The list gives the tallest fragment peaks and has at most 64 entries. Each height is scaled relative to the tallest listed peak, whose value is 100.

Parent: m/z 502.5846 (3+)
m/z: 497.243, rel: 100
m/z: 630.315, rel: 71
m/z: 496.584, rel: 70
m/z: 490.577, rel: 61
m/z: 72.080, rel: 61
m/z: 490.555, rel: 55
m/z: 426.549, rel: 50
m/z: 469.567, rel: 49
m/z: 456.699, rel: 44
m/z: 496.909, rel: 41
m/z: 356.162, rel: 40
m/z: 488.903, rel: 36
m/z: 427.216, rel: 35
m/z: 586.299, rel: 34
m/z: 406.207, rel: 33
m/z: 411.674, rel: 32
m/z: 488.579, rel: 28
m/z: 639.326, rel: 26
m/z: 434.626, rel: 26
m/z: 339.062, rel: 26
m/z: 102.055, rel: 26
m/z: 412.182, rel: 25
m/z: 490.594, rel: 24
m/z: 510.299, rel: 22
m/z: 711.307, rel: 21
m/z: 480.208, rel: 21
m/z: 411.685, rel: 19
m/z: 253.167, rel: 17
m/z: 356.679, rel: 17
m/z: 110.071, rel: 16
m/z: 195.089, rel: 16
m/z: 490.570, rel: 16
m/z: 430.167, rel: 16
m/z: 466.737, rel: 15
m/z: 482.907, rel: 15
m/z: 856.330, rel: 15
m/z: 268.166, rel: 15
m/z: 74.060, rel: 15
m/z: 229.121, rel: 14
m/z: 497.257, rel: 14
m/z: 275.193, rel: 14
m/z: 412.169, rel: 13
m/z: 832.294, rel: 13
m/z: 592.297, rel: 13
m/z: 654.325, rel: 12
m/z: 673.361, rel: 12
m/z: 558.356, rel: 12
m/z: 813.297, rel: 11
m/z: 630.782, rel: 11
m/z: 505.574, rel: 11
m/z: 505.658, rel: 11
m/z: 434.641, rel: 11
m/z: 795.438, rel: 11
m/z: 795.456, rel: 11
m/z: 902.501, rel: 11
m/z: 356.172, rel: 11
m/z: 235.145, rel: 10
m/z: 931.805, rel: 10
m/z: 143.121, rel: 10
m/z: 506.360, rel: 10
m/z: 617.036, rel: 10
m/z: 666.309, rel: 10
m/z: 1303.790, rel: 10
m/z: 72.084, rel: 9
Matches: no peptide assigned

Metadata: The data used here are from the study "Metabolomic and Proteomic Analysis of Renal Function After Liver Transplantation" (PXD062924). The sample comes from Homo sapiens. The sample: run type: pooled QC; method: iterative MS/MS, 8 µl injection, HSA/immunoglobulin depleted. Digestion enzyme: trypsin. Fragmentation = CID.